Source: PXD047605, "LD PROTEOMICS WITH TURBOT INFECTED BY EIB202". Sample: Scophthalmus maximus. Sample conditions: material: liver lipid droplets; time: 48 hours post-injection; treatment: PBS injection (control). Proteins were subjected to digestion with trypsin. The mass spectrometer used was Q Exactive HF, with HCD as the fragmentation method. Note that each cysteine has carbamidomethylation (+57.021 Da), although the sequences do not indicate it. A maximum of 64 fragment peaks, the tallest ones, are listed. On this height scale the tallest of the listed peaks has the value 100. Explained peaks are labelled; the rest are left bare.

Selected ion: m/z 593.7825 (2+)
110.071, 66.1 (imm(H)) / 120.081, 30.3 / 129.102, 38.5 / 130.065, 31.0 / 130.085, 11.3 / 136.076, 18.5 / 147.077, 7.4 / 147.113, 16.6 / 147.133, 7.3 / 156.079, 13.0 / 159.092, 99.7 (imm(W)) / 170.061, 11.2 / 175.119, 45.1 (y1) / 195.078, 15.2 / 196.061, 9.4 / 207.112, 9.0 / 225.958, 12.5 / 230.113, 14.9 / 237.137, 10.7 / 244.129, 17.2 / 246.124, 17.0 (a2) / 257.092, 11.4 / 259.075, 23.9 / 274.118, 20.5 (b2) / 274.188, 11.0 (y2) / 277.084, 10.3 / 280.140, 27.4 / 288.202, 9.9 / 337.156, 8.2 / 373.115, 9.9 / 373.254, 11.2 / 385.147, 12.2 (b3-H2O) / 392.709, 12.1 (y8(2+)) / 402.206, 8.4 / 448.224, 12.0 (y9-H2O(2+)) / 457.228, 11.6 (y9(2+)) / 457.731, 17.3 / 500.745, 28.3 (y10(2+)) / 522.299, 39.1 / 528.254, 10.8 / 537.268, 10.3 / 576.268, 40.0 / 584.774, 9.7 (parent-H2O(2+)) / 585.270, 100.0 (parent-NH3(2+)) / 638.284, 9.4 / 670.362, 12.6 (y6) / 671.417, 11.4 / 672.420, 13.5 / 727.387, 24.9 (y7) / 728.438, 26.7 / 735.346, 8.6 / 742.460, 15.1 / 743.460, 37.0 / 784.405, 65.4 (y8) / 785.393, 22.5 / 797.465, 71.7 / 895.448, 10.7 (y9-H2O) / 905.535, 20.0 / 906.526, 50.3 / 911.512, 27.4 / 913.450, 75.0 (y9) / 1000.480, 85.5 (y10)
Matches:
1) WSEGGGTHTVR | almost certain
PTMs: none
Chemical formula: C50H75N17O17
Calculated monoisotopic mass: 1185.5527 Da
Precursor mass error: -1.9 ppm
Matched intensity: 47%
Bonds covered: 7 of 10
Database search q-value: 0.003
Stretches of unproven order: G6-T9